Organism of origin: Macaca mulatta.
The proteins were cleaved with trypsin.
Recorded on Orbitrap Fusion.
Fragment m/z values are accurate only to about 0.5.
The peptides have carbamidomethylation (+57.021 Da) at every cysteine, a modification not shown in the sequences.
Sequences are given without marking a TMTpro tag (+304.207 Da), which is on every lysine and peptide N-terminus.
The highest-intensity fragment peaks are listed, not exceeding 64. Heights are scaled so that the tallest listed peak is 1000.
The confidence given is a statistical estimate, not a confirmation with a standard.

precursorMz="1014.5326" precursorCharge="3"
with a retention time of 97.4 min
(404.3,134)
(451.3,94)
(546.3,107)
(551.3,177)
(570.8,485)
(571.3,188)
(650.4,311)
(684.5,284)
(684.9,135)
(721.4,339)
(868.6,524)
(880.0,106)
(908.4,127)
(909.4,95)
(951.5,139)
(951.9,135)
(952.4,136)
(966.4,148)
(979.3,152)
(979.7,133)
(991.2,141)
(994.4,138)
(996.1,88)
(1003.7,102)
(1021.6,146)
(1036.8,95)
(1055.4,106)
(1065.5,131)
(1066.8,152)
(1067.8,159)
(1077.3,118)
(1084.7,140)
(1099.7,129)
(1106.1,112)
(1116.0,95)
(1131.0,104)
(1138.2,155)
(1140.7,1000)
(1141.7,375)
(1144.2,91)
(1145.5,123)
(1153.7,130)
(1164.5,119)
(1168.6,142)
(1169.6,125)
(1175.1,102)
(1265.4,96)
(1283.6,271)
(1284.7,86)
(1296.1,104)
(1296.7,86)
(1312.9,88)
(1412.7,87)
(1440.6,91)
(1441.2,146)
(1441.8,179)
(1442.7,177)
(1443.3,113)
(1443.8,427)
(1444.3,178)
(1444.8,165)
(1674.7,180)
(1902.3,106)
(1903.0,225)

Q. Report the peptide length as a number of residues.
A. Residues: 17.

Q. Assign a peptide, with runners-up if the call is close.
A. LQSCDLFDEFDNIPCKK (very strong)

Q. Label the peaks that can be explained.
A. y1 at 451.3, y4 at 1140.7, y4²⁺ at 570.8, y6²⁺ at 684.5, y9²⁺ at 880.0, y12²⁺ at 1067.8, y16²⁺ at 1312.9, b2 at 546.3, b5 at 908.4, b6 at 1021.6, b7 at 1168.6, b8 at 1283.6, b9 at 1412.7, b11 at 1674.7, b13²⁺ at 951.5, b16²⁺ at 1296.1, b14-H2O²⁺ at 991.2, b5+i at 909.4, y4+i at 1141.7, b7+i at 1169.6, b8+i at 1284.7

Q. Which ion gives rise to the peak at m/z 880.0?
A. m/z 880.0 is labelled y9²⁺, which refers to the last 9 residues (EFDNIPCKK), charge 2+.

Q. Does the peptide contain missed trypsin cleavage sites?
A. Count: 1. Location: after K16.

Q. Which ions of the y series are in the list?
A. y1, y4, y6, y9, y12 and y16.